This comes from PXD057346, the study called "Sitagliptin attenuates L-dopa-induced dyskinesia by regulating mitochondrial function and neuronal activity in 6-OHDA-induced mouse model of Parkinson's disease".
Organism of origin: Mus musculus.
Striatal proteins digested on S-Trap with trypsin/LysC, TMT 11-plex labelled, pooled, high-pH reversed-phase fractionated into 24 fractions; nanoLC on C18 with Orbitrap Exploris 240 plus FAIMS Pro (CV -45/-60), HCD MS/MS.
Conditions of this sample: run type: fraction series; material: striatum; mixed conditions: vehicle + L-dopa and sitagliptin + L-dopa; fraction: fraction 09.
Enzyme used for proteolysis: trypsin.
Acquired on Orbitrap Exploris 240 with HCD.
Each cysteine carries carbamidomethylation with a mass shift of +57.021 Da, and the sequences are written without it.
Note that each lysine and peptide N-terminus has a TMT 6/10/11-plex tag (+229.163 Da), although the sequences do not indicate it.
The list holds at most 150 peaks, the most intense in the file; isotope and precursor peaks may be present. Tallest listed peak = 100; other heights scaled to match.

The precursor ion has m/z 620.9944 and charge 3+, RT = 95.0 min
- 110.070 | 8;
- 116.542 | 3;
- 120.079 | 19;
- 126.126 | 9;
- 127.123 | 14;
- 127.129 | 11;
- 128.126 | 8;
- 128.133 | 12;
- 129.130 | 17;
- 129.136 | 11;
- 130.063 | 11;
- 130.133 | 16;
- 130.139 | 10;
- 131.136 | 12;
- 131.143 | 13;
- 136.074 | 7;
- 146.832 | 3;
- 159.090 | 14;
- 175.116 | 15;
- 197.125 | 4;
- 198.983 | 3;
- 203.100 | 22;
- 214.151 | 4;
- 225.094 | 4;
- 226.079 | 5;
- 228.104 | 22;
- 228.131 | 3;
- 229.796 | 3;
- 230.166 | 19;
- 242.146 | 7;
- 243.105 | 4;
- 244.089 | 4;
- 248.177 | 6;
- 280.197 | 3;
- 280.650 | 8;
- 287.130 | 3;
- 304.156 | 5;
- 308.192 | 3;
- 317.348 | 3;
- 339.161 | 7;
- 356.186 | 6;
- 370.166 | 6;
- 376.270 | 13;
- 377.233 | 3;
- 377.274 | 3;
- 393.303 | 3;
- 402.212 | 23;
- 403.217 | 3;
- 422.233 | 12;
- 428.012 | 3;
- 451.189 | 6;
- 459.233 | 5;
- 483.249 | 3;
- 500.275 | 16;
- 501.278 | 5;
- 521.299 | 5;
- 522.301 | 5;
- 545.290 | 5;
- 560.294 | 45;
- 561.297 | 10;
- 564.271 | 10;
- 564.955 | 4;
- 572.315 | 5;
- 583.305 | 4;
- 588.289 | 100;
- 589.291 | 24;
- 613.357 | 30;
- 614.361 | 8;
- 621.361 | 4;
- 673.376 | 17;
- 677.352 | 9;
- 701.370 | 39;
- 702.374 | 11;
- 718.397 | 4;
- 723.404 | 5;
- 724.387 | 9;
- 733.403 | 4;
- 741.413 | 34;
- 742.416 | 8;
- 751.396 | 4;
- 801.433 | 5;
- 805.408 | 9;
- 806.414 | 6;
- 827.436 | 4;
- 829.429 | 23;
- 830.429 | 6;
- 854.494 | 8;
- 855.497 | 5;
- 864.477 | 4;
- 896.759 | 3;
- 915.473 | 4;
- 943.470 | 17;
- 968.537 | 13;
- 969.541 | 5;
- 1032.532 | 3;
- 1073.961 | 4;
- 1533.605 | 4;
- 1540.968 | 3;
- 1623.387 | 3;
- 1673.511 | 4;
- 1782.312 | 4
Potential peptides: {"DGWIQNLQLLM(ox)ER": "99%"}
PTMs: oxidation on M11; Formula: C79[13C]4H134N21[15N]O24S; Monoisotopic mass: 1859.9767 Da; Precursor error: -8.2 ppm; Share of listed intensity explained: 72%; From protein: Tuberin (Tsc2, Q61037); Protein positions: 439-451; Taxon: Mus musculus; Residues whose order the peaks leave open: D1-G2
Explained peaks: reporter = 126.126, reporter = 127.123, reporter = 127.129, reporter = 128.126, reporter = 128.133, reporter = 129.130, reporter = 129.136, reporter = 130.133, reporter = 130.139, reporter = 131.136, reporter = 131.143, immonium W = 159.090, y1 = 175.116, int. IQ-CO = 214.151, int. NL = 228.131, cleaved tag = 230.166, int. IQ = 242.146, int. QN = 243.105, y2-NH3 = 287.130, y2 = 304.156, int. IQN = 356.186, b2 = 402.212, b2 M+1 = 403.217, y3 = 451.189, y4-CH4SO = 500.275, y4-CH4SO M+1 = 501.278, a3 = 560.294, a3 M+1 = 561.297, y4 = 564.271, b3 = 588.289, b3 M+1 = 589.291, y5-CH4SO = 613.357, y5-CH4SO M+1 = 614.361, a4 = 673.376, y5 = 677.352, b4 = 701.370, b4 M+1 = 702.374, y6-CH4SO = 741.413, y6-CH4SO M+1 = 742.416, a5 = 801.433, y6 = 805.408, y6 M+1 = 806.414, b5 = 829.429, b5 M+1 = 830.429, y7-CH4SO = 854.494, y7-CH4SO M+1 = 855.497, a6 = 915.473, b6 = 943.470, y8-CH4SO = 968.537, y8-CH4SO M+1 = 969.541, y8 = 1032.532